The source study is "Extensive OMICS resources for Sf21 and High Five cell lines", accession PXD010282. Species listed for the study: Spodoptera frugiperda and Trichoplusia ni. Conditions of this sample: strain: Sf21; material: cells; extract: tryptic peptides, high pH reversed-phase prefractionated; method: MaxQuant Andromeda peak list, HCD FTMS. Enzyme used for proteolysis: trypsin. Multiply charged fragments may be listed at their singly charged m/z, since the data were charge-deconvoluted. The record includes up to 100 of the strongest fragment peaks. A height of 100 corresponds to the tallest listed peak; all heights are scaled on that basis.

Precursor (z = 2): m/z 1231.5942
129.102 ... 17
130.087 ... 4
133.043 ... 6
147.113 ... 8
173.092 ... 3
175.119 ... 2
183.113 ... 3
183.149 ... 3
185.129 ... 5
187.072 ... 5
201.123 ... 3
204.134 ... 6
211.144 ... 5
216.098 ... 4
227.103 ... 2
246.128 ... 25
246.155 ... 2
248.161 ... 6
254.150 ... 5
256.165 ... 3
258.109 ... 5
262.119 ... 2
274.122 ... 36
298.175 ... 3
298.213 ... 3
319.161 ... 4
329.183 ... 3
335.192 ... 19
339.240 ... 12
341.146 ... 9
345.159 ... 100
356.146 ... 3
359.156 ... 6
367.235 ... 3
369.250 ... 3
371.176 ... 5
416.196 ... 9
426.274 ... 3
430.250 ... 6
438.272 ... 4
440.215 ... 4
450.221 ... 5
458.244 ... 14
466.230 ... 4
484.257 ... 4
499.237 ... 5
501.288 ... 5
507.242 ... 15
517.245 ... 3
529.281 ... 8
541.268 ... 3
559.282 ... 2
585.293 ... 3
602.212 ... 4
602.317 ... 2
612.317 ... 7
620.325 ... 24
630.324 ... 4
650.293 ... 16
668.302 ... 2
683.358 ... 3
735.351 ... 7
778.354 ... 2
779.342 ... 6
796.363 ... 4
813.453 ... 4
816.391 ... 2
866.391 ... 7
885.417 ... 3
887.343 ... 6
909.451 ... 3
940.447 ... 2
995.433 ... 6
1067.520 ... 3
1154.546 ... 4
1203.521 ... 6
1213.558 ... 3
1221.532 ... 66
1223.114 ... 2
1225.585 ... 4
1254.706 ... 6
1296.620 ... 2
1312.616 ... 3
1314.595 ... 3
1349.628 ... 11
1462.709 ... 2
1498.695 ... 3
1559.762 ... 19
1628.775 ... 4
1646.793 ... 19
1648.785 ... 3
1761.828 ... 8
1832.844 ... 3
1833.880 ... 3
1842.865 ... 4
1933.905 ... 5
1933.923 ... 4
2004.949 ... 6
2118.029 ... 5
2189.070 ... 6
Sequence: C(cam)LALATADSPLKPEEMDLGDSTK - 99%
Chemical formula: C103H172N26O39S2
Calculated monoisotopic mass: 2461.1716 Da
Mass error: +0.9 ppm
Cleavages seen: 20 of 22
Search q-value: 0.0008
Order not shown by the fragments: C1-L2, P13-E14
Annotated peaks:
147.113 → y1+
248.161 → y2+
335.192 → y3+
450.221 → y4+
507.242 → y5+
620.325 → y6+
735.351 → y7+
866.391 → y8+
995.433 → y9+
1221.532 → y11+
1349.628 → y12+
1462.709 → y13+
1559.762 → y14+
1646.793 → y15+
1761.828 → y16+
1832.844 → y17+
1933.905 → y18+
2004.949 → y19+
2118.029 → y20+
2189.070 → y21+
274.122 → b2+
345.159 → b3+
458.244 → b4+
529.281 → b5+
630.324 → b6+
816.391 → b8+
1842.865 → b17+
129.102 → y1-H2O+
130.087 → y1-NH3+
602.317 → y6-H2O+
1203.521 → y11-H2O+
1628.775 → y15-H2O+
612.317 → b6-H2O+
683.358 → b7-H2O+
885.417 → b9-H2O+
133.043 → a1+
246.128 → a2+
430.250 → a4+
501.288 → a5+
173.092 → int AT
183.149 → int PL-CO
185.129 → int LA
187.072 → int AD
211.144 → int PL
227.103 → int PE
256.165 → int ALA
298.175 → int SPL
298.213 → int LAL
339.240 → int PLK
356.146 → int PEE
359.156 → int ATAD
369.250 → int LALA
426.274 → int SPLK
602.212 → int PEEMD